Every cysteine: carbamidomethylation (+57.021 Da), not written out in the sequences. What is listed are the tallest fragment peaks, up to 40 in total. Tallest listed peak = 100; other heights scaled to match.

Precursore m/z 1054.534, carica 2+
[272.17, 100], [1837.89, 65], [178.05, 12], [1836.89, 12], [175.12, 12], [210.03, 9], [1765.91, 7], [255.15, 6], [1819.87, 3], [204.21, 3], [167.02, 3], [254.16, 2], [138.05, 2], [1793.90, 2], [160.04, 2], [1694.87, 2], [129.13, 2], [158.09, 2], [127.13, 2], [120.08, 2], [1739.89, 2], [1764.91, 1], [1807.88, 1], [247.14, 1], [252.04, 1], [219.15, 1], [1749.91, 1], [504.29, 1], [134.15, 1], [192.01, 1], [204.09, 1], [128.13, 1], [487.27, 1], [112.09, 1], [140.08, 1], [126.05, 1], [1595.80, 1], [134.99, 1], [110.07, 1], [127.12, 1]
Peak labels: 272.17 -> y2; 1836.89 -> b18; 175.12 -> y1; 255.15 -> y2-NH3; 1819.87 -> b18-NH3; 254.16 -> y2-H2O; 158.09 -> y1-NH3; 120.08 -> immonium F; 247.14 -> b2; 219.15 -> a2; 504.29 -> b4; 487.27 -> b4-NH3; 112.09 -> immonium R-NH3
Call: FVTRVNMSGVSSSNGVVDPR - tentative
Neutral mass: 2107.053 Da

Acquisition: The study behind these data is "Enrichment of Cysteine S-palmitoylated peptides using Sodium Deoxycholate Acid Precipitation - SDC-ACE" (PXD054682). Species in the dataset: Acyrthosiphon pisum and Mus musculus. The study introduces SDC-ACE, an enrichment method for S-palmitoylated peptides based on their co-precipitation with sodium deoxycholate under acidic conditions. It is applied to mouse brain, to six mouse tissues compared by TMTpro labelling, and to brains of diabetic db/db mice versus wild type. Recorded for this sample: material: tissue membrane protein fraction (pooled TMT mix of six tissues); tmt channels: kidney, heart, brain, liver, brown adipose tissue, white adipose tissue (2 replicates each), tissue mixture; extract: SDC-ACE enriched de-palmitoylated peptides; method: TMTpro labelling, high pH RP fractionation, Orbitrap Exploris 480, HCD; fraction: high pH fraction 01. For digestion, trypsin was used. Spectra were acquired by HCD fragmentation.